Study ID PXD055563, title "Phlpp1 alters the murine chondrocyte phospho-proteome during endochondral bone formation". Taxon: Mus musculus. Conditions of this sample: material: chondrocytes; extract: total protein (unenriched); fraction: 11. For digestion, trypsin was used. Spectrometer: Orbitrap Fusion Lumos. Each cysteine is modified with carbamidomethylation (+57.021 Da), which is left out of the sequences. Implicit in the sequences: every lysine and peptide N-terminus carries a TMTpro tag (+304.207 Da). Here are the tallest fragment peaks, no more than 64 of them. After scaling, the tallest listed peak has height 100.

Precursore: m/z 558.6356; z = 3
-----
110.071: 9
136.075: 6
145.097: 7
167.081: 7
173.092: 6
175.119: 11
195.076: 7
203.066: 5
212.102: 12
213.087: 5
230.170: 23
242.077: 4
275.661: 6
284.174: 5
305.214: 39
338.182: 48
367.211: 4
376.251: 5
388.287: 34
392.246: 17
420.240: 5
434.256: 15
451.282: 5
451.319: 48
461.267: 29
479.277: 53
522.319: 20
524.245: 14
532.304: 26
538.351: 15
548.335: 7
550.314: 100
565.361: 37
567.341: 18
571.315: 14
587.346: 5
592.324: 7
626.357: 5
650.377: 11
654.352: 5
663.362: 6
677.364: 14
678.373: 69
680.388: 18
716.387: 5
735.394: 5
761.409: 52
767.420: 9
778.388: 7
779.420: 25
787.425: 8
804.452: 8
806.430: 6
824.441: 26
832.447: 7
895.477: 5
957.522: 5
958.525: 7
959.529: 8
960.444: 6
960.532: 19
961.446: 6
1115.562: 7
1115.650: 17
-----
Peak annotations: 451.319 y1 +K | 565.361 y2 +N | 680.388 y3 +D | 767.420 y4 +S | 824.441 y5 +G | 895.477 y6 +A | 392.246 b1 +S | 479.277 b2 +S | 550.314 b3 +A | 678.373 b4 +Q | 779.420 b5 +T | 548.335 y2-NH3 | 663.362 y3-NH3 | 806.430 y5-H2O | 461.267 b2-H2O | 532.304 b3-H2O | 761.409 b5-H2O | 832.447 b6-H2O | 451.282 a2 | 522.319 a3 | 650.377 a4 | 145.097 internal-TA-CO | 173.092 internal-TA | 203.066 internal-SD | 305.214 tag ion
First choice: SSAQTAGSDNK
Confidence: firm
Molecular formula: C56[13C]14H118N16[15N]4O26
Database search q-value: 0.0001
Protein: Thymidine kinase, cytosolic (Tk1, P04184)
Residues: 193-203
Species: Mus musculus
Measured neutral mass: 1672.885 Da